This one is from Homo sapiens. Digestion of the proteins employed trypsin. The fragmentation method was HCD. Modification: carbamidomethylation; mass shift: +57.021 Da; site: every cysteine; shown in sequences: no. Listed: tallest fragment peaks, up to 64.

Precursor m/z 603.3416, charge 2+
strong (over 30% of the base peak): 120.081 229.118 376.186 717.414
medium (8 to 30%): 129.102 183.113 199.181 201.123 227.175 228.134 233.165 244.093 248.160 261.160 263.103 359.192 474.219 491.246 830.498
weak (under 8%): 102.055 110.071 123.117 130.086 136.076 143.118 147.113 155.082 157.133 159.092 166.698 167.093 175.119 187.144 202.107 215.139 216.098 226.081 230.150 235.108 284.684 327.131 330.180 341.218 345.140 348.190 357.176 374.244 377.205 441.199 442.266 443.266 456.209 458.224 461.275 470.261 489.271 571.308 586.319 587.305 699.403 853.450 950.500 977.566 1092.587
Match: LDFIILNETK (almost certain)
Mods: none; Chemical formula: C56H92N12O17; Calculated monoisotopic mass: 1204.6703 Da
Interpreted peaks: {"imm E": 102.055, "imm F": 120.081, "y1-H2O": 129.102, "y1-NH3": 130.086, "y1": 147.113, "int(II-CO)": 199.181, "a2": 201.123, "int(NE-CO)": 216.098, "int(NE-H2O)": 226.081, "int(II)": 227.175, "int(LN)": 228.134, "b2": 229.118, "y2-H2O": 230.150, "int(FI-CO)": 233.165, "int(DF-CO)": 235.108, "int(NE)": 244.093, "y2": 248.160, "int(FI)": 261.160, "int(DF)": 263.103, "int(NET-H2O)": 327.131, "int(ILN)": 341.218, "int(NET)": 345.140, "a3": 348.190, "int(LNE)": 357.176, "y3-H2O": 359.192, "int(FII)": 374.244, "b3": 376.186, "y3": 377.205, "int(LNET)": 458.224, "a4": 461.275, "int(ILNE)": 470.261, "y4-NH3": 474.219, "b4": 489.271, "y4": 491.246, "y5-H2O": 586.319, "y5-NH3": 587.305, "y6-H2O": 699.403, "y6": 717.414, "y7": 830.498, "y8": 977.566, "y9": 1092.587}